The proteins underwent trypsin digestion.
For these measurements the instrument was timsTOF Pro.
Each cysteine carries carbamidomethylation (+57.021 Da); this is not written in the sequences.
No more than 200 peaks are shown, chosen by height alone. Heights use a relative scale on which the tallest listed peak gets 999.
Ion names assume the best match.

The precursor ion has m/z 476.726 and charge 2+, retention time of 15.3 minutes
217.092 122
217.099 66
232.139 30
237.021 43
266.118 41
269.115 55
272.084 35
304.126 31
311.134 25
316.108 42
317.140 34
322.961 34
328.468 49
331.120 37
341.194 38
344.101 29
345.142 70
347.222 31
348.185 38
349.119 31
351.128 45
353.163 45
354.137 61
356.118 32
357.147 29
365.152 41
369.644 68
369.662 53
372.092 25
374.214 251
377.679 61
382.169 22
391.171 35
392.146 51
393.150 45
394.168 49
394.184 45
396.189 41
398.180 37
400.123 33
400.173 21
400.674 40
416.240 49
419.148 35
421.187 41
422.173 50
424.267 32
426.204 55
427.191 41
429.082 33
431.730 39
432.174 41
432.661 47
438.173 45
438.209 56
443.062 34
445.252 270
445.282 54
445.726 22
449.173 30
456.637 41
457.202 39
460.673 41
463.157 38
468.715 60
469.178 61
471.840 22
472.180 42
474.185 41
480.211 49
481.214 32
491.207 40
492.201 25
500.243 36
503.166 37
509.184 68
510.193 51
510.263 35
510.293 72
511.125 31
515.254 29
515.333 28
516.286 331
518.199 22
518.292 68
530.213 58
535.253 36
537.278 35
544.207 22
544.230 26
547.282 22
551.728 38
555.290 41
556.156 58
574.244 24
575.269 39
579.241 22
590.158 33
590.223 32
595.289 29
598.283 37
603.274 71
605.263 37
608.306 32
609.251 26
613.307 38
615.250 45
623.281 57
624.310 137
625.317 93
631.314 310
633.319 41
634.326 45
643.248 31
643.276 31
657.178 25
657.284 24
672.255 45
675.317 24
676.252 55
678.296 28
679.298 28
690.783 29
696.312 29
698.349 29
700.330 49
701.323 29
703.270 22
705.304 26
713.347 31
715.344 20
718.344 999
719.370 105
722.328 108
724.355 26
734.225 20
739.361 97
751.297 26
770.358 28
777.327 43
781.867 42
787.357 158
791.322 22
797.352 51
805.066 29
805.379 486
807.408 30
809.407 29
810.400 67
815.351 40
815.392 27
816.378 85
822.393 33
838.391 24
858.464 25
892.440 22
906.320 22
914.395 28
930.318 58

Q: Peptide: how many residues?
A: Residues: 10.

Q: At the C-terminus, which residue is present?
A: Arginine, i.e. R.

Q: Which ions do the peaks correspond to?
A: 232.14 y2 +GR | 374.21 y4 +AA | 445.25 y5 +A | 516.29 y6 +A | 631.31 y7 +D | 718.34 y8 +S | 805.38 y9 +S | 579.24 b6 | 613.31 y7-H2O | 700.33 y8-H2O | 701.32 y8-NH3 | 394.18 y9-H2O++ | 217.10 b2-H2O | 304.13 b3-H2O | 345.14 int. SDAA

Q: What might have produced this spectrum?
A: FSSDAAAAGR - firm

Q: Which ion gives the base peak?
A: m/z 718.344 represents y8, namely the last 8 residues (SDAAAAGR), charge 1+.

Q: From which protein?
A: Aminopeptidase N (pepN, P37893), residues 661 to 670.

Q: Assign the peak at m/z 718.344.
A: What appears at m/z 718.344 is y8, namely the last 8 residues (SDAAAAGR), charge 1+.

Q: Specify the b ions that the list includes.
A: b6.